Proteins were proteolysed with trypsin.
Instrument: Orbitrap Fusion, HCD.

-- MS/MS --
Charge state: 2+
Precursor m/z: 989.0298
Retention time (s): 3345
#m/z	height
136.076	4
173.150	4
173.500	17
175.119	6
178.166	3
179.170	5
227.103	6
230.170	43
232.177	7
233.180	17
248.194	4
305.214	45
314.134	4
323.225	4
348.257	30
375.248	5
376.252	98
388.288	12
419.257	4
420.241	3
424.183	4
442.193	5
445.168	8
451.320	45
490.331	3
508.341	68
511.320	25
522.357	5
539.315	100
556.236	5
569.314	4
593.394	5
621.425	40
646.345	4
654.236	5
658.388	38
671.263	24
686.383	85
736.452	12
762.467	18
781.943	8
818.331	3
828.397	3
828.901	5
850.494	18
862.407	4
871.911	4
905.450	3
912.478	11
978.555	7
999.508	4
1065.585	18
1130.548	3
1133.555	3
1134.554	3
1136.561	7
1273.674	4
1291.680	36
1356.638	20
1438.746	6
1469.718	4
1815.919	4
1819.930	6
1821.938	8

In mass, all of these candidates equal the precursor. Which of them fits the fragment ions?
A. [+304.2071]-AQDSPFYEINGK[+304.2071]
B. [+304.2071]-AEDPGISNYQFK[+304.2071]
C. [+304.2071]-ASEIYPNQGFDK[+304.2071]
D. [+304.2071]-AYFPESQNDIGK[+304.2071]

The answer is D, [+304.2071]-AYFPESQNDIGK[+304.2071].

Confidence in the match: 0.99
Fragment annotation: 136.076 [imm Y]; 227.103 [internal PE]; 305.214 [whole tag]; 314.134 [internal PES]; 348.257 [a1]; 376.252 [b1]; 442.193 [internal PESQ]; 445.168 [internal SQND]; 451.320 [y1]; 490.331 [y2-H2O]; 508.341 [y2]; 511.320 [a2]; 539.315 [b2]; 556.236 [internal PESQN]; 621.425 [y3]; 646.345 [y9(2+)]; 658.388 [a3]; 671.263 [internal PESQND]; 686.383 [b3]; 736.452 [y4]; 850.494 [y5]; 912.478 [b5]; 978.555 [y6]; 999.508 [b6]; 1065.585 [y7]; 1273.674 [y9-H2O]; 1291.680 [y9]; 1356.638 [b9]; 1438.746 [y10]; 1469.718 [b10]